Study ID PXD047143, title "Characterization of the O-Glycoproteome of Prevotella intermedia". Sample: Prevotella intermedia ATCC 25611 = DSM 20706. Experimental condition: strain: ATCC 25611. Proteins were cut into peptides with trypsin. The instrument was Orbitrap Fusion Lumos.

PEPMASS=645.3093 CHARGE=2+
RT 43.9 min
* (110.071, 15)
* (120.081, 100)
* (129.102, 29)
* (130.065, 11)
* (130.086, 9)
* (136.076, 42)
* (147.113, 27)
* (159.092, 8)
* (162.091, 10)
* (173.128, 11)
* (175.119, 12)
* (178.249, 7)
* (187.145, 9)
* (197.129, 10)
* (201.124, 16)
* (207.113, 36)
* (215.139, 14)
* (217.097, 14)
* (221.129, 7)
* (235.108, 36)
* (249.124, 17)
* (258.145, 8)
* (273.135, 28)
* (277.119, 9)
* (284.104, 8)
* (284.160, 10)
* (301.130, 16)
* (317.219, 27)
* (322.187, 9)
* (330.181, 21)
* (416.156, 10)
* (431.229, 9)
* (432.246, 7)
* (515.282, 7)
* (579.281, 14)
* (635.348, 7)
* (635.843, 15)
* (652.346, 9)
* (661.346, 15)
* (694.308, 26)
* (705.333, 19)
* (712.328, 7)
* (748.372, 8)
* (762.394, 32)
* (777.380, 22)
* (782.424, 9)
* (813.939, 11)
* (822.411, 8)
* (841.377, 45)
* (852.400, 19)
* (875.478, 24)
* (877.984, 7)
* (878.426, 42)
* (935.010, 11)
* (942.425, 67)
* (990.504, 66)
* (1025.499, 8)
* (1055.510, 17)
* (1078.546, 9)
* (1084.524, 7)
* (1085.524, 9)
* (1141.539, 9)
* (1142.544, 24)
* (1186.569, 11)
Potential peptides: {"FSLTFDM(+15.99)DGLK": "near certain, 99%"}
Chemical formula: C58H88N12O19S
Cleavages seen: 9 of 10
Observed mass: 1288.604 Da
Matched peaks: imm(F) at 120.08, y1-H2O at 129.10, y1-NH3 at 130.09, y1 at 147.11, int. SL-CO at 173.13, int. LT-CO at 187.15, int. LT-H2O at 197.13, int. SL at 201.12, a2 at 207.11, int. LT at 215.14, b2-H2O at 217.10, int. TF-CO at 221.13, b2 at 235.11, int. TF at 249.12, y3 at 317.22, b3-H2O at 330.18, b4-H2O at 431.23, y4 at 432.25, y5-CH4SO at 515.28, y5 at 579.28, y6 at 694.31, y7-CH4SO at 777.38, y7 at 841.38, y8-CH4SO at 878.43, y8 at 942.43, y9 at 1055.51, y10-CH4SO at 1078.55, y10 at 1142.54